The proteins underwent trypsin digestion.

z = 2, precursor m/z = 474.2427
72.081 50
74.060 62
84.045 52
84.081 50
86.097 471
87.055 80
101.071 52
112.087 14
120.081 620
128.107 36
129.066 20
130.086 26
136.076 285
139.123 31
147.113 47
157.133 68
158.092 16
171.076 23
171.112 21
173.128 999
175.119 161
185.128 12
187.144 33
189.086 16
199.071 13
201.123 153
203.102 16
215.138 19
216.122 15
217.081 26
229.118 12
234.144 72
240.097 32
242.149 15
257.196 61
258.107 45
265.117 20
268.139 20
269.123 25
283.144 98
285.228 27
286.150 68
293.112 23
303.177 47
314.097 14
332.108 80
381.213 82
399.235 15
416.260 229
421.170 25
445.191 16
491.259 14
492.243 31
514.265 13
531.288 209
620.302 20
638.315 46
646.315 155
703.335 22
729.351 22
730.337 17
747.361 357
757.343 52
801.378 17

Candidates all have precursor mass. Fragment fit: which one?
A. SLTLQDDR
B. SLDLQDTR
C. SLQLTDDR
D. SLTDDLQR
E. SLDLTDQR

Answer D: SLTDDLQR. Matched b and y ions stand at 4 for A, 3 for B, 3 for C, 7 for D and 4 for E.

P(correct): 99%
Matched peaks: 74.060 = T immonium, 84.045 = Q-NH3 immonium, 86.097 = L/I immonium, 101.071 = Q immonium, 112.087 = R-NH3 immonium, 158.092 = y1-NH3, 173.128 = a2, 175.119 = y1, 187.144 = LT-CO internal, 189.086 = TD-CO internal, 199.071 = TD-H2O internal, 201.123 = b2, 215.138 = LT internal, 217.081 = TD internal, 229.118 = DL internal, 242.149 = LQ internal, 286.150 = y2-NH3, 303.177 = y2, 314.097 = TDD-H2O internal, 332.108 = TDD internal, 399.235 = y3-NH3, 416.260 = y3, 445.191 = LTDD internal, 514.265 = y4-NH3, 531.288 = y4, 646.315 = y5, 729.351 = y6-H2O, 730.337 = y6-NH3, 747.361 = y6